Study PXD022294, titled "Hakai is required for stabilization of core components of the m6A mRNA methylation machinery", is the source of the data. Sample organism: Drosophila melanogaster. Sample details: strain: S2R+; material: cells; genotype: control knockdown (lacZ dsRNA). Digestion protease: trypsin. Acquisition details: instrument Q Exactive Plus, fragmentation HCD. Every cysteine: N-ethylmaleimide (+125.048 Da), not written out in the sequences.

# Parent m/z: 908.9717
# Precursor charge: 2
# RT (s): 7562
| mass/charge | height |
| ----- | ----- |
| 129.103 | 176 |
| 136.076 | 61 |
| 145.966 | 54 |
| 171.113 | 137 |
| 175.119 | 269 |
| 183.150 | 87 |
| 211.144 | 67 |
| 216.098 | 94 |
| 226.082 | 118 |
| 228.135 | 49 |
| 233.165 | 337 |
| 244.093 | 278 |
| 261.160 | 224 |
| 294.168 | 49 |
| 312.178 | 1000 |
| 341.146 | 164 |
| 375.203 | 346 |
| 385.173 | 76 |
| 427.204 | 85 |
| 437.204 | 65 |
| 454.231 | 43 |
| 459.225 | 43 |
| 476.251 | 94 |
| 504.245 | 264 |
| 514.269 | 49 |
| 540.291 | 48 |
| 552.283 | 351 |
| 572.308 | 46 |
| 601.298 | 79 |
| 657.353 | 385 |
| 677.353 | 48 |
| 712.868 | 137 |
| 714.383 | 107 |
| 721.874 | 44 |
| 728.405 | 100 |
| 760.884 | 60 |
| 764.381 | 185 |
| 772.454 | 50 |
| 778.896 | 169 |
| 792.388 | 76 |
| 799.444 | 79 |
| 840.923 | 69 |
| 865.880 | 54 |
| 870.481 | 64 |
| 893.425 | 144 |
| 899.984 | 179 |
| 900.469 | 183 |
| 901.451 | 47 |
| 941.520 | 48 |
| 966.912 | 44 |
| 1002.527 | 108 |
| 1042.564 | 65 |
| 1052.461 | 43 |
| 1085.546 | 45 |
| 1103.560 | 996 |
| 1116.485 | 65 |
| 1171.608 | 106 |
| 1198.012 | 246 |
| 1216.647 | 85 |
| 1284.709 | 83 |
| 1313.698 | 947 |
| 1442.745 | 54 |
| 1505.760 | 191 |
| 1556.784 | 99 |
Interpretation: FINEPLPIESHLDHR [high, 99%]
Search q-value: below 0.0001
Source protein: U5 small nuclear ribonucleoprotein 200 kDa helicase (Brr2, Q9VUV9)
Protein positions: 1716-1730
Taxon: Drosophila melanogaster
What each peak is: y1+ at 175.119 | internal PL-CO at 183.150 | internal PL at 211.144 | internal NE-CO at 216.098 | internal NE-H2O at 226.082 | internal IN at 228.135 | a2+ at 233.165 | internal NE at 244.093 | b2+ at 261.160 | y2-H2O+ at 294.168 | y2+ at 312.178 | internal NEP at 341.146 | b3+ at 375.203 | y3+ at 427.204 | internal INEP at 454.231 | a4+ at 476.251 | b4+ at 504.245 | y4+ at 540.291 | y9++ at 552.283 | b5+ at 601.298 | y11++ at 657.353 | y5+ at 677.353 | y12-H2O++ at 712.868 | b6+ at 714.383 | y12++ at 721.874 | y6+ at 764.381 | y13++ at 778.896 | y7+ at 893.425 | y9-H2O+ at 1085.546 | y9+ at 1103.560 | y10+ at 1216.647 | y11+ at 1313.698 | y12+ at 1442.745 | b13+ at 1505.760 | y13+ at 1556.784